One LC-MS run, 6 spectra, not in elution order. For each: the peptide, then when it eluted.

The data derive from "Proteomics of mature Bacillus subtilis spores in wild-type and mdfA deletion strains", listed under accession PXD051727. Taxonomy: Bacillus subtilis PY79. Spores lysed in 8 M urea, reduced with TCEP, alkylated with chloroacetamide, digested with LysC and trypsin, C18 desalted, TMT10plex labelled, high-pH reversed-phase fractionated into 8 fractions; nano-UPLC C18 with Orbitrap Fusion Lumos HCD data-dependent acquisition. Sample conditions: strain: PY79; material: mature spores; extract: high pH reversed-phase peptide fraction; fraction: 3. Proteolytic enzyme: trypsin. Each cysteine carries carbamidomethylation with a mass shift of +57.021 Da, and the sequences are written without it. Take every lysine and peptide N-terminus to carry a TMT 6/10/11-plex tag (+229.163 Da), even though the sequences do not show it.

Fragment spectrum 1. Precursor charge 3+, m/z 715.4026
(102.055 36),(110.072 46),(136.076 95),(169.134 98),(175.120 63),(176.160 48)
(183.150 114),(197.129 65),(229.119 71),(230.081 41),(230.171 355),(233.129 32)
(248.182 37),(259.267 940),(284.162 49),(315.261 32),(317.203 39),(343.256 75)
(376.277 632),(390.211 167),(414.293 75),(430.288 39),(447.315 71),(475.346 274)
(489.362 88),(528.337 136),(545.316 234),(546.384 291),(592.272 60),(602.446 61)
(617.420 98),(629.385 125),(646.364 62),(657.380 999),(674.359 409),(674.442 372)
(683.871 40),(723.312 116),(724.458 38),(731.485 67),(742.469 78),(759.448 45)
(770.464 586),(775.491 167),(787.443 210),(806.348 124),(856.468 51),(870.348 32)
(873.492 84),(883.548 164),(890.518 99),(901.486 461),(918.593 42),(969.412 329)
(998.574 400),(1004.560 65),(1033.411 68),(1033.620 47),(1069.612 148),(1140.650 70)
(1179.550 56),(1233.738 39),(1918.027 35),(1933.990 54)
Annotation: immonium E (102.055), int. LD (229.119), intact tag (230.171), a1 (315.261), b1 (343.256), y1 (376.277), b2 (414.293), y2 (475.346), b3 (528.337), y3 (546.384), y4 (617.420), a4 (629.385), b4 (657.380), y5 (674.442), a5 (742.469), b5 (770.464), y6 (775.491), y7-NH3 (873.492), b6 (883.548), y7 (890.518), y16^2 (901.486), b7 (998.574), y8 (1004.560), b8 (1069.612), b9 (1140.650)
Putative peptide: LANEILDAANN[+0.9840]TGAAVK
Match probability: 98%
Retention time: 84.6 min

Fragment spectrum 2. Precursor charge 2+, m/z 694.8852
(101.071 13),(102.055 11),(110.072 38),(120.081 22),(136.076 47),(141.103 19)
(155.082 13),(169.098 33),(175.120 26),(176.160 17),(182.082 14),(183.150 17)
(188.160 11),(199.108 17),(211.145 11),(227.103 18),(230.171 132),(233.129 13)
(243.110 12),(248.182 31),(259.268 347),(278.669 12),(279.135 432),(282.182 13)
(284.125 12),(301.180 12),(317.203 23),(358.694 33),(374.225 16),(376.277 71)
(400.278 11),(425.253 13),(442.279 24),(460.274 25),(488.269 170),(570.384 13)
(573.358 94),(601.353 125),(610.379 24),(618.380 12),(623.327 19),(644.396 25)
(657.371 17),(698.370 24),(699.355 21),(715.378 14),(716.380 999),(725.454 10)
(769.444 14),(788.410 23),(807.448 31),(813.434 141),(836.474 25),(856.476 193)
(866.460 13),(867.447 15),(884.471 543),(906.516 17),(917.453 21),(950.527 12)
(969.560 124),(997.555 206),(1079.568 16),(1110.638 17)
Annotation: immonium Y (136.076), int. PA-CO (141.103), int. PA (169.098), y1 (182.082), int. IP-CO (183.150), int. IP (211.145), intact tag (230.171), y2 (279.135), int. PAL (282.182), int. DPA (284.125), b1 (317.203), b2 (374.225), a3 (460.274), b3 (488.269), a4 (573.358), b4 (601.353), b5-H2O (698.370), b5-NH3 (699.355), b5 (716.380), b6 (813.434), a7 (856.476), b7-H2O (866.460), b7-NH3 (867.447), b7 (884.471), a8 (969.560), b8 (997.555), b9 (1110.638)
Putative peptide: SGNIDPALIPY
Match probability: 99%
Retention time: 82.6 min

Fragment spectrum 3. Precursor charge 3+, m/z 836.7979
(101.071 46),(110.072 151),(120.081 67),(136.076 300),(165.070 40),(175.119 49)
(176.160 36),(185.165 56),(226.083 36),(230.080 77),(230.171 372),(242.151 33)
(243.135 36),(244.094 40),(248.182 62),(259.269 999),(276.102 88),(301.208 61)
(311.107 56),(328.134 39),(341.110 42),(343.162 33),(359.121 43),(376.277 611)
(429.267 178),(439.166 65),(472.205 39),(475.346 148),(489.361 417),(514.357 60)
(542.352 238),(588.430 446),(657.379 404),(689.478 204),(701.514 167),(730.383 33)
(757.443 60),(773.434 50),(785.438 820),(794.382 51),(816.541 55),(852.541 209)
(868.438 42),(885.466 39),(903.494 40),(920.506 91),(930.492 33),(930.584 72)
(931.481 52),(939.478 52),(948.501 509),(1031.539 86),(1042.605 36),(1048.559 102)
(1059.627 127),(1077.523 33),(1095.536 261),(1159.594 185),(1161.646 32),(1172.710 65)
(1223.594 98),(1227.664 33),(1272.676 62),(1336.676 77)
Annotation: immonium Q (101.071), immonium Y (136.076), intact tag (230.171), int. QL (242.151), int. IE (243.135), int. N[+0.9840]Q (244.094), int. M[+15.9949]Q (276.102), b1 (301.208), int. YM[+15.9949] (311.107), int. END-H2O (341.110), int. NDI (343.162), int. END (359.121), y1 (376.277), b2 (429.267), int. QYM[+15.9949] (439.166), int. IEND (472.205), y2 (489.361), a3 (514.357), b3 (542.352), y3 (588.430), b4 (657.379), y4 (701.514), a5 (757.443), b5 (785.438), y5 (816.541), a6 (920.506), b6-H2O (930.492), y6 (930.584), b6-NH3 (931.481), b6 (948.501), b7-CH4SO (1031.539), y7-NH3 (1042.605), y7 (1059.627), b7-H2O (1077.523), b7 (1095.536), b8-CH4SO (1159.594), y8 (1172.710), b8 (1223.594), b9-CH4SO (1272.676), b9 (1336.676)
Putative peptide: AQLN[+0.9840]QYM[+15.9949]QLIENDIVLK
Match probability: 99%
Retention time: 91.7 min

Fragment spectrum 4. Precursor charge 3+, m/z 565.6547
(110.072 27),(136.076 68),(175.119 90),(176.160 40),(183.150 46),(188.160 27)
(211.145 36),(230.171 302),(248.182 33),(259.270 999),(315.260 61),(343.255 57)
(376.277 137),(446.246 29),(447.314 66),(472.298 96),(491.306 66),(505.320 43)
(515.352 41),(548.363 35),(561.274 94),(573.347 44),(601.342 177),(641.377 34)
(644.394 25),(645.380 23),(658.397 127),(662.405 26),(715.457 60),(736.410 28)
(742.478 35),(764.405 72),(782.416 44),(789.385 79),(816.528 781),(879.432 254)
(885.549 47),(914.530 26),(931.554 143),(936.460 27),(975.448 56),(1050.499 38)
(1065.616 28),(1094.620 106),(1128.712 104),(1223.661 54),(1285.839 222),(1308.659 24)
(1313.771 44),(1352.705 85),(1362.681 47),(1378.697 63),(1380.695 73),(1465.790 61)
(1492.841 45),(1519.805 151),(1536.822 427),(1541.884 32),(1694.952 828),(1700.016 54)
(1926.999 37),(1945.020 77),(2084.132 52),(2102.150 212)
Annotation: immonium Y (136.076), y1 (175.119), intact tag (230.171), a1 (315.260), b1 (343.255), b2 (472.298), y2-NH3 (515.352), a3 (573.347), b3 (601.342), a4 (736.410), y4-NH3 (742.478), b4 (764.405), y5 (816.528), b5 (879.432), y6-NH3 (914.530), y6 (931.554), b6 (936.460), b7 (1050.499), y7 (1094.620), y8 (1223.661), y9 (1352.705), parent (1694.952)
Putative peptide: LEEYN[+0.9840]GNLKR
Match probability: 99%
Retention time: 41.1 min

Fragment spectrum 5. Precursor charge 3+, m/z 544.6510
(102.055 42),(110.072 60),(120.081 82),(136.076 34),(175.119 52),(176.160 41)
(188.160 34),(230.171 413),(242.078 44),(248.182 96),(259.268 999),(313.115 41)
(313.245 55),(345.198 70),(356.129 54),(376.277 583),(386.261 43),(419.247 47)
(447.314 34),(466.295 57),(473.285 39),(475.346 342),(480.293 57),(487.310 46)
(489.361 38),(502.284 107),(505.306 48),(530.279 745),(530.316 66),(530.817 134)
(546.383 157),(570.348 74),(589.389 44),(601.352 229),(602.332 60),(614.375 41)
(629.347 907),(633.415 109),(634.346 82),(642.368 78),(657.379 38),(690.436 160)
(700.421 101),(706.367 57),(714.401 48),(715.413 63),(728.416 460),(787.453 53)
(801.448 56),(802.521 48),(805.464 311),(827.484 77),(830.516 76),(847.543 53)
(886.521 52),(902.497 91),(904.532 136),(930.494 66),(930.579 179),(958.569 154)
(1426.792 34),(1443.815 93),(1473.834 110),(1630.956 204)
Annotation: intact tag (230.171), b1 (345.198), y1 (376.277), y2 (475.346), a3 (502.284), b3 (530.279), y3 (546.383), a4 (601.352), b4 (629.347), y4 (633.415), y5 (690.436), a5 (700.421), b5 (728.416), y6-H2O (787.453), y6 (805.464), b6 (827.484), y7-H2O (886.521), y7 (904.532)
Putative peptide: DGQVVVN[+0.9840]GSAVK
Match probability: 99%
Retention time: 41.2 min

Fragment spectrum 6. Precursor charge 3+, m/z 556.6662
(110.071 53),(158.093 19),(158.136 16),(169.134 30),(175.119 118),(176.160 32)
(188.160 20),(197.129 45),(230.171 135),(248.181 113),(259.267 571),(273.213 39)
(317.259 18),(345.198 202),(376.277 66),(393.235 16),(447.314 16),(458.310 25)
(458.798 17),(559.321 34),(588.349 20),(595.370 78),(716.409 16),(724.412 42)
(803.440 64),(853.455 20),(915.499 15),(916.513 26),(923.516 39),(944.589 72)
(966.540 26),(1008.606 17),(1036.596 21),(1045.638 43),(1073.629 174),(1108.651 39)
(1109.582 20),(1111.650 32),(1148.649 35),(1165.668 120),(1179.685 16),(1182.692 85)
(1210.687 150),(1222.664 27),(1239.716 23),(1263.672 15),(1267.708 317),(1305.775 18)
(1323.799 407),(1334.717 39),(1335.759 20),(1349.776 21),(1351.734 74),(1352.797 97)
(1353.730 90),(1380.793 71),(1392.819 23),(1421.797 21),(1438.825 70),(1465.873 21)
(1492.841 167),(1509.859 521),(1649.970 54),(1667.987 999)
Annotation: immonium H (110.071), y1-NH3 (158.093), y1 (175.119), intact tag (230.171), b1 (345.198), y4 (458.310), y5 (595.370), y6 (724.412), y7 (853.455), b4 (944.589), y8 (966.540), a5 (1045.638), b5 (1073.629), a6 (1182.692), b6 (1210.687), a7 (1239.716), b7 (1267.708), y9 (1323.799), a8 (1352.797), b8 (1380.793), parent (1667.987)
Putative peptide: N[+0.9840]KLEEHGLLR
Match probability: 99%
Retention time: 40.7 min